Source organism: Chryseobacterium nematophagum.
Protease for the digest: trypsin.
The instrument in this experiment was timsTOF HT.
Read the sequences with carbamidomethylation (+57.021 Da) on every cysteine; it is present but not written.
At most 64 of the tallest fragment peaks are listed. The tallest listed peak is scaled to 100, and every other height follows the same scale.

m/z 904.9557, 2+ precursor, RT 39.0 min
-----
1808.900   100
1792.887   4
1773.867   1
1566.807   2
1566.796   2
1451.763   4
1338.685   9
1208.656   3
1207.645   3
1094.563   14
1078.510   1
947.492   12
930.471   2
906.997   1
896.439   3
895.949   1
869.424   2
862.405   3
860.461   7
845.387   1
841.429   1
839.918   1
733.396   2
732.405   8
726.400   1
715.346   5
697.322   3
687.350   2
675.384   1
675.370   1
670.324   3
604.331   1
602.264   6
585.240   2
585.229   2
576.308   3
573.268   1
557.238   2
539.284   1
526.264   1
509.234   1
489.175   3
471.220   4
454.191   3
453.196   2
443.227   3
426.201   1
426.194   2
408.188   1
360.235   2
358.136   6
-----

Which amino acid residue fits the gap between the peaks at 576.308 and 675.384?
For a gap of 99.076, the match is valine (V), with residue mass 99.068.

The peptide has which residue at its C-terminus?
Arginine (R).

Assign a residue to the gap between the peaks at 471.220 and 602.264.
The match is methionine (M): gap 131.044, residue mass 131.040.

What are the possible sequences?
AGNDIMLFSQGVSEGKR
Posterior probability: 99%

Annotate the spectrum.
- b(4), 358.136
- y(3), 360.235
- a(5), 443.227
- b(5)-NH3, 454.191
- b(5), 471.220
- y(5), 576.308
- b(6)-NH3, 585.229
- b(6), 602.264
- y(11)++, 604.331
- y(6), 675.384
- a(7), 687.350
- b(7)-H2O, 697.322
- b(7), 715.346
- y(13)++, 726.400
- y(7), 732.405
- b(8)-NH3, 845.387
- y(8), 860.461
- b(8), 862.405
- y(16)++, 869.424
- prec-H2O++, 895.949
- prec-NH3++, 896.439
- y(9)-NH3, 930.471
- y(9), 947.492
- y(10), 1094.563
- y(11), 1207.645
- y(11) isotope, 1208.656
- y(12), 1338.685
- y(13), 1451.763
- y(14), 1566.796
- prec, 1808.900